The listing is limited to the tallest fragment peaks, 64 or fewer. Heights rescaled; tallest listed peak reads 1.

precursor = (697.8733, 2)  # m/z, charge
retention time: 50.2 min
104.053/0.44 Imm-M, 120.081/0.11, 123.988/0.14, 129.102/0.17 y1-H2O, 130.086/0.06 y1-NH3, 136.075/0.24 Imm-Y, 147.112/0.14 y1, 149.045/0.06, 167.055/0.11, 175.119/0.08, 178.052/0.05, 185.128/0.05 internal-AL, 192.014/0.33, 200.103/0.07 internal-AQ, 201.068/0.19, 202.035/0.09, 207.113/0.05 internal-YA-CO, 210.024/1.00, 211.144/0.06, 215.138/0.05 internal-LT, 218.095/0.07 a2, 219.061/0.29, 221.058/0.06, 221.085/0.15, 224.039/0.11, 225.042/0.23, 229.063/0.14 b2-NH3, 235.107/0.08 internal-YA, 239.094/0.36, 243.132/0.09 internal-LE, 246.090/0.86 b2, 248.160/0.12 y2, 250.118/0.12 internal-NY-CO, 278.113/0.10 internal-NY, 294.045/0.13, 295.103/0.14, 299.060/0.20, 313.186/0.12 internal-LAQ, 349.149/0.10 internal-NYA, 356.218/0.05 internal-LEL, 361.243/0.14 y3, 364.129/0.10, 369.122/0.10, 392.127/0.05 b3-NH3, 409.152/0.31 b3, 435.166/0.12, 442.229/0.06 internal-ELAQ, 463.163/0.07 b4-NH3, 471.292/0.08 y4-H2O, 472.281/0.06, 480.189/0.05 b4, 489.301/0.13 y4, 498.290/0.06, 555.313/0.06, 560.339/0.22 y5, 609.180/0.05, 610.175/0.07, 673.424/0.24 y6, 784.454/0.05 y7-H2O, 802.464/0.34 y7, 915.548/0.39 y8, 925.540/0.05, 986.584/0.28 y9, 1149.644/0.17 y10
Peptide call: MNYALELAQLTK (0.65); or MNYALEIAQLTK (0.35)

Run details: Digestion of the proteins employed trypsin. Source instrument: Q Exactive HF.